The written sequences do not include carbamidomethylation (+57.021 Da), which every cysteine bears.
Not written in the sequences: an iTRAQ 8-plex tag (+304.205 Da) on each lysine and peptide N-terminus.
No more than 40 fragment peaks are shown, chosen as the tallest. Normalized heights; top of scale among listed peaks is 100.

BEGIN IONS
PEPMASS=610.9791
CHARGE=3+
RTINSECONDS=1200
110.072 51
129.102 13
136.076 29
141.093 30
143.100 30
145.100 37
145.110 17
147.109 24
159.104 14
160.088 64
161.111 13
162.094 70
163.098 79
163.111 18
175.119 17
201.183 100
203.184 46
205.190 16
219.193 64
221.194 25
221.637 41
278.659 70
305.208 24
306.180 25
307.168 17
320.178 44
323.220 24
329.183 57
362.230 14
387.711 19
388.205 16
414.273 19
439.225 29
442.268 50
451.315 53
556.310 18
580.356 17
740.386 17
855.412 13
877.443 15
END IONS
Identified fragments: immonium H = 110.072, immonium Y = 136.076, b1++ = 221.637, b2++ = 278.659, cleaved tag = 305.208, b3-H2O++ = 320.178, b3++ = 329.183, a1 = 414.273, b5++ = 439.225, b1 = 442.268, y1 = 451.315, b2 = 556.310, y2 = 580.356, y3 = 740.386, y4 = 855.412, b5 = 877.443
Possible identities:
1. HNTYGVDCEK - 99%
PTMs: only the fixed ones
Chemical formula: C64[13C]14H123N21[15N]2O25S
Calculated mass: 1829.9192 Da
Precursor mass error: -2.0 ppm
Cleavages seen: 8 of 9
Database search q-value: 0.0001
Source protein: Laminin subunit gamma-1 (LAMC1, P11047)
Location: 309-318
Observed mass: 1829.915 Da

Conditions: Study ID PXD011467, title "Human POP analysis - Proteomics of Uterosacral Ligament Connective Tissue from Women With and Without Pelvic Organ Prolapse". The sample analysed here came from Homo sapiens. Experimental condition: material: uterosacral ligament connective tissue. The digest was prepared with trypsin. Analysis was carried out on Q Exactive.